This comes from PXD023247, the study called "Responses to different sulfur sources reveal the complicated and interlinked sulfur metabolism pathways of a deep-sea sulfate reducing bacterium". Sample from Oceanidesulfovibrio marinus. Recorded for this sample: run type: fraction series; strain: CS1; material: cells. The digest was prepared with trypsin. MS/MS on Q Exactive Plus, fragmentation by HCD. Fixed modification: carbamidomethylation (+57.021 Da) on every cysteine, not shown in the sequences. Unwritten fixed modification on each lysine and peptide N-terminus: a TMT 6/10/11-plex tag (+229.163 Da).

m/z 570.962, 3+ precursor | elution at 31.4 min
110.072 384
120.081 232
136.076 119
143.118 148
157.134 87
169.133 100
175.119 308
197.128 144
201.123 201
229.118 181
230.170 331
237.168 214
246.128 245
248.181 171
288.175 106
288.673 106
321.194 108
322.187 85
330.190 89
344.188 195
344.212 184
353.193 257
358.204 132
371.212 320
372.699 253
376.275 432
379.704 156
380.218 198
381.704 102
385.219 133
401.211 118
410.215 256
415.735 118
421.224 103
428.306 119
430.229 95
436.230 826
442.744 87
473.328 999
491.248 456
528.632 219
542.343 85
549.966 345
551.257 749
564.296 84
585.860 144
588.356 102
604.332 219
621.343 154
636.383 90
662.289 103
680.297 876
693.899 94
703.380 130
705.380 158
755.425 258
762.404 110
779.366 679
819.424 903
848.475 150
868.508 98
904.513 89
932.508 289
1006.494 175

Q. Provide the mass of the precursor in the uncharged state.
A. M = (m/z − 1.00728) × 3 = 1709.864 Da.

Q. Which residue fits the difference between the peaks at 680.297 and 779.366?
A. The separation is 99.069, consistent with valine (V) at residue mass 99.068.

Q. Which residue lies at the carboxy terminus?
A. Arginine, i.e. R.

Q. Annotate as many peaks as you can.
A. y1 +R = 175.12, y2 +F = 322.19, y3 +N = 436.23, y4 +N(+0.98) = 551.26, y5 +E = 680.30, y6 +V = 779.37, y9 +GGI = 1006.49, b1 +N = 344.21, b2 +M(+15.99) = 491.25, b3 +L = 604.33, b4 +T = 705.38, b5 +G = 762.40, b6 +G = 819.42, b7 +I = 932.51, y5-18 = 662.29, b6-64 = 755.43, b7-64 = 868.51, a7 = 904.51, VE-28 internal = 201.12, VE internal = 229.12, imm(F) = 120.08, intact tag = 230.17

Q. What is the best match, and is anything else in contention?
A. NM(+15.99)LTGGIVEN(+0.98)NFR [almost certain, 99%]

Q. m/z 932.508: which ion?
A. That's b7 at m/z 932.508, in other words the first 7 residues (NMLTGGI), charge 1+.